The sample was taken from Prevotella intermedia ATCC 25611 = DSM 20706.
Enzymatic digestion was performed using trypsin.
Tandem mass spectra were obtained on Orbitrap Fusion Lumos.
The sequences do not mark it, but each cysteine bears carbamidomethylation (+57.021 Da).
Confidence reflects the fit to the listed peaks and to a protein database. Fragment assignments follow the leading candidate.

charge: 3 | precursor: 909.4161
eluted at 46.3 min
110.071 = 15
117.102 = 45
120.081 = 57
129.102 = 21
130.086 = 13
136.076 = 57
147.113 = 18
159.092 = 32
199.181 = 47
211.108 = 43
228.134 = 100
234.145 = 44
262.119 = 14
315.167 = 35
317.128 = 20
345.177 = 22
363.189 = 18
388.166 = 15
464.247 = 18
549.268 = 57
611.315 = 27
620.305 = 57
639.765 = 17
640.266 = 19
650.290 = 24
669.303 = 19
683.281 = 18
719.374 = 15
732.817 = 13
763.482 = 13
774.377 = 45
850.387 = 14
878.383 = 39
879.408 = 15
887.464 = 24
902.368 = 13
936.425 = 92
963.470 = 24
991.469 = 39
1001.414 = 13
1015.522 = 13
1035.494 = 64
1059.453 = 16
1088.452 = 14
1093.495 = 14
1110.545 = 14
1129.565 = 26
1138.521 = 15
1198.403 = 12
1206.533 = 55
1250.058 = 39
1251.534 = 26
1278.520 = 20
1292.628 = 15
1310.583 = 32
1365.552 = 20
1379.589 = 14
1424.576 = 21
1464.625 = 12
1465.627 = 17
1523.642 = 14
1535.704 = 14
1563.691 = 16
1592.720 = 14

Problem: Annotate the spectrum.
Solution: 147.113 -> y1; 234.145 -> y2; 363.189 -> y3; 549.268 -> y4; 620.305 -> y5; 719.374 -> y6; 879.408 -> y7; 936.425 -> y8; 1035.494 -> y9; 1093.495 -> y18²⁺; 1206.533 -> y20²⁺; 1250.058 -> y21²⁺; 228.134 -> b2; 315.167 -> b3; 129.102 -> y1-H2O; 130.086 -> y1-NH3; 345.177 -> y3-H2O; 211.108 -> b2-NH3; 317.128 -> int(VGC); 388.166 -> int(GCVA); 136.076 -> Y immonium; 159.092 -> W immonium

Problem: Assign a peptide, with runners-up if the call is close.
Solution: VQSPEGMDREWYNVVGCVAWESK
Chance of being right: 99%
Runners-up: -

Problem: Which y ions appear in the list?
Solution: y1, y2, y3, y4, y5, y6, y7, y8, y9, y18, y20 and y21.

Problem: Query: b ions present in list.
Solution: b2 and b3.

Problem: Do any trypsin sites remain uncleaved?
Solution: The peptide has 1, after R9.